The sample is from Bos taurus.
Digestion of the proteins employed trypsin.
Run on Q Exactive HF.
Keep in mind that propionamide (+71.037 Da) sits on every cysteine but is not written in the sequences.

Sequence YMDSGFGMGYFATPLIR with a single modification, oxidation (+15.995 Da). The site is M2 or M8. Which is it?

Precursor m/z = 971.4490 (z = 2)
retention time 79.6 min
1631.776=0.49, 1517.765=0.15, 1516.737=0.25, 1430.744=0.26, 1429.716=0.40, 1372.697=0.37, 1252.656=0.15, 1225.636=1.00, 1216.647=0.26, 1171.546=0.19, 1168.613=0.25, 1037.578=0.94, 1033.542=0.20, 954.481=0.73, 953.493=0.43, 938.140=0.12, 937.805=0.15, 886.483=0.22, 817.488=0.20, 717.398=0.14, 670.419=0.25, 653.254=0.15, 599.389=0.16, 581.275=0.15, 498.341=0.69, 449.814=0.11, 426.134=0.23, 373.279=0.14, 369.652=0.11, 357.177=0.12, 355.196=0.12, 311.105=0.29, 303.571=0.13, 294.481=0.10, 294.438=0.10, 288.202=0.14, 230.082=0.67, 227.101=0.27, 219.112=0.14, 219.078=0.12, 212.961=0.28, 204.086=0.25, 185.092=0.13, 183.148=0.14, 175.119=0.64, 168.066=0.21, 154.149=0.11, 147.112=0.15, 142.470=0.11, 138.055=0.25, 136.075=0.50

Evidence: y11 at 1225.636, y13 at 1429.716 and y15 at 1631.776. Fits M2. Does not fit M8. The site of modification is M2; the peptide is YM[+15.9949]DSGFGMGYFATPLIR.

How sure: secure
Marked peaks:
y1: 175.119
y2: 288.202
y4: 498.341
y5: 599.389
y6: 670.419
y7: 817.488
y9: 1037.578
y10: 1168.613
y11: 1225.636
y12: 1372.697
y13: 1429.716
y14: 1516.737
y15: 1631.776
b2: 311.105
b3: 426.134
b6-CH4SO: 653.254
int FA: 219.112
imm. Y: 136.075